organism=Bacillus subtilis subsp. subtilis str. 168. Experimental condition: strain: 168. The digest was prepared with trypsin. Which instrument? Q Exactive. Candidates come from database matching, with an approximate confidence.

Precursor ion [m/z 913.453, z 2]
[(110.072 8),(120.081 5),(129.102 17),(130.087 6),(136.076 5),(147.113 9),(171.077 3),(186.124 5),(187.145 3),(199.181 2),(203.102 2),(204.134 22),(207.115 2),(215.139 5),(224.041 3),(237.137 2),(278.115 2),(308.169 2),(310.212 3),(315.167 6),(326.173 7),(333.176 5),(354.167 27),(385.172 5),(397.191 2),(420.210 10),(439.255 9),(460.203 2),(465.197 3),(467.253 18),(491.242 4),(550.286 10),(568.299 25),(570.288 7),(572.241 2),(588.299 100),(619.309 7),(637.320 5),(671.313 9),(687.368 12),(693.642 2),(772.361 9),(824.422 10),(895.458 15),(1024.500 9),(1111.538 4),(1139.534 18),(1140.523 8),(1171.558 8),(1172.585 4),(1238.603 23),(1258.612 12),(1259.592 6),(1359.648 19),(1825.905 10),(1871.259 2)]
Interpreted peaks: y6 588.299, b3 354.167, b5 568.299, b11 1238.603, y2 204.134, y13 1359.648, b10 1139.534, b4 467.253, y1-H2O 129.102, y9 895.458, y12 1258.612, y7 687.368, b5-H2O 550.286, y8 824.422, precursor 1825.905, y4 420.210, y1 147.113, y13-H2O 2+ 671.313, y10 1024.500, a4 439.255, y11 1171.558, H immonium 110.072, y6-H2O 570.288, a3 326.173, y1-NH3 130.087, y3-H2O 315.167, F immonium 120.081, internal LT 215.139, b6-H2O 637.320, y3 333.176, y2-H2O 186.124, internal PASE 385.172, a10 1111.538, y5 491.242, internal TSFE 465.197, internal LT-CO 187.145
ID: (-17.03)-QELLTSFEAHVPASEGK
Confidence in the match: 0.99
Mods: cyclisation to pyroglutamate on the N-terminus; Bond coverage: 14 of 16; Organism: Bacillus subtilis; Measured neutral mass: 1824.891 Da; Order not fixed by the main ion series: Q1-L3